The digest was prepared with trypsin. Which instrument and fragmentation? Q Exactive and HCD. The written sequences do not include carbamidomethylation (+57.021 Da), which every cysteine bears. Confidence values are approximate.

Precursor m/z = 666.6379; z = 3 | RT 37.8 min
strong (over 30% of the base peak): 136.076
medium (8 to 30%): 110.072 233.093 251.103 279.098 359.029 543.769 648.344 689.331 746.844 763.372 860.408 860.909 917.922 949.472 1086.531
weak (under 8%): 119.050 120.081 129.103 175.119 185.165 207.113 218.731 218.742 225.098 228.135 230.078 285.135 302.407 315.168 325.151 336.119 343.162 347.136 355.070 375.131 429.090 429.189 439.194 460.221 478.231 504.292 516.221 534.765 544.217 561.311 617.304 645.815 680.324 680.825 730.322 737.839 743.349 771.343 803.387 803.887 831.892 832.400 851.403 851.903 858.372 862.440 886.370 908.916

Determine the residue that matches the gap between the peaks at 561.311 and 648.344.
Gap: 87.033 | Match: serine (S) | Residue mass: 87.032

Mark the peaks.
175.12: y1, 504.29: y3, 561.31: y4, 648.34: y5, 763.37: y6, 862.44: y7, 949.47: y8, 1086.53: y9, 543.77: y9++, 617.30: y10++, 645.82: y11++, 689.33: y12++, 746.84: y13++, 803.39: y14++, 831.89: y15++, 860.41: y16++, 917.92: y17++, 279.10: b2, 336.12: b3, 534.77: y9-H2O++, 680.32: y12-H2O++, 737.84: y13-H2O++, 851.40: y16-H2O++, 908.92: y17-H2O++, 375.13: b4-H2O, 516.22: b10-H2O++, 251.10: a2, 225.10: int HS, 228.14: int GGL, 230.08: int DGG, 285.14: int FH, 343.16: int DGGL, 429.19: int SGFH, 439.19: int HSVD, 110.07: imm H, 120.08: imm F, 136.08: imm Y, 680.83: y12-H2O++ M+1, 803.89: y14++ M+1, 832.40: y15++ M+1, 851.90: y16-H2O++ M+1, 860.91: y16++ M+1

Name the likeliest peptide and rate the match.
#1 YDGGLDSGFHSVDSGSK(+114.04)R (0.99)

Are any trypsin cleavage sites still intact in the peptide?
None.

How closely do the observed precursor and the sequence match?
The calculated m/z comes out at 666.6364, for an error of +2.2 ppm.